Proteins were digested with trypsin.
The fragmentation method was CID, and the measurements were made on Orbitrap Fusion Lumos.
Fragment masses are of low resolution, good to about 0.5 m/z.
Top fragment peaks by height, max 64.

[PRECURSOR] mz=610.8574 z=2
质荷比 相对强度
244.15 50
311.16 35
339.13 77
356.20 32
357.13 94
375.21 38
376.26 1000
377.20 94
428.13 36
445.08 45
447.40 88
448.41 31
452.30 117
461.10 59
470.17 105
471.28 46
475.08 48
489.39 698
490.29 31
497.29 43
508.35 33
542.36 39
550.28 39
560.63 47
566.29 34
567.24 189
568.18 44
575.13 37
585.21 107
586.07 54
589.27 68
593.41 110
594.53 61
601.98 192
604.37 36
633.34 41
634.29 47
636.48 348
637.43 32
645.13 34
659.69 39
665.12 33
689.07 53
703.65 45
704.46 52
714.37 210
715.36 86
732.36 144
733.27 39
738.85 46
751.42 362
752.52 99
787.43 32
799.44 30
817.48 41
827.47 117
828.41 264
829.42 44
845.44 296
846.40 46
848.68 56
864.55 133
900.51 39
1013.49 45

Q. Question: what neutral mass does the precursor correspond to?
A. The neutral mass is 1219.700 Da, from (m/z − 1.00728) × 2.

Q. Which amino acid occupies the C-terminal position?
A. Lysine (K).

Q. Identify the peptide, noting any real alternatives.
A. ENLLDFIK(tmt)
Conf.: high

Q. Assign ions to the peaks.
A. 376.26 = y1, 489.39 = y2, 751.42 = y4, 636.48 = y3, 845.44 = b7, 828.41 = b7-17, 714.37 = b6-18, 601.98 = prec-18^2, 567.24 = b5-18, 732.36 = b6, 864.55 = y5, 827.47 = b7-18, 452.30 = b4-18, 585.21 = b5, 470.17 = b4, 752.52 = y4 M+1, 377.20 = y1 M+1, 357.13 = b3, 339.13 = b3-18, 586.07 = b5 M+1, 244.15 = b2, 846.40 = b7 M+1, 829.42 = b7-17 M+1, 817.48 = a7, 733.27 = b6 M+1, 637.43 = y3 M+1, 490.29 = y2 M+1

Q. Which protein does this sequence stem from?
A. Protein disulfide-isomerase (P4HB, P07237), residues 223 to 230.